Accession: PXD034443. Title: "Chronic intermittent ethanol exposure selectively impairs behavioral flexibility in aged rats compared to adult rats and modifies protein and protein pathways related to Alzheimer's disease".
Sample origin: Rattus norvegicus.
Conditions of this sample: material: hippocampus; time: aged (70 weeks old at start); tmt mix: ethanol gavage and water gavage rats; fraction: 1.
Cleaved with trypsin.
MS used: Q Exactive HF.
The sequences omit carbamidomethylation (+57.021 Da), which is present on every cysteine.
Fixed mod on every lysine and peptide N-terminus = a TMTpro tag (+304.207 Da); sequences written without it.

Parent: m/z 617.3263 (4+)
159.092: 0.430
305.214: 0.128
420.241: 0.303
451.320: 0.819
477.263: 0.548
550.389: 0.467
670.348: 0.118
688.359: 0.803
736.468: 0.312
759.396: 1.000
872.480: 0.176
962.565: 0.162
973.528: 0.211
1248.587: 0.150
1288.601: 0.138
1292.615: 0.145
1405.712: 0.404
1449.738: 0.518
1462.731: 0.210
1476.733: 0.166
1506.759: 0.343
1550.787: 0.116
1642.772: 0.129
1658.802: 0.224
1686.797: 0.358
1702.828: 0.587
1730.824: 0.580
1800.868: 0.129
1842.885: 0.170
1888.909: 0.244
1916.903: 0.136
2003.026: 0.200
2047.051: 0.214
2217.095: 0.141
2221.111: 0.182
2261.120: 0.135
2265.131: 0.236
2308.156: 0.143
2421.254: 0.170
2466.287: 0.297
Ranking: {"DGPNALTPPPTTPEWVK with a calcium ion in place of two protons (+37.947 Da); the site is not settled": 0.90}
Measured neutral mass: 2465.276 Da
Fragment annotation:
- 451.320: y1
- 550.389: y2
- 736.468: y3
- 2047.051: y16
- 420.241: b1
- 477.263: b2
- 688.359: b4
- 759.396: b5
- 872.480: b6
- 973.528: b7
- 1730.824: b14
- 1916.903: b15
- 1476.733: y10-17
- 670.348: b4-18
- 1702.828: a14
- 1888.909: a15
- 2466.287: parent
- 159.092: immonium W
- 305.214: intact tag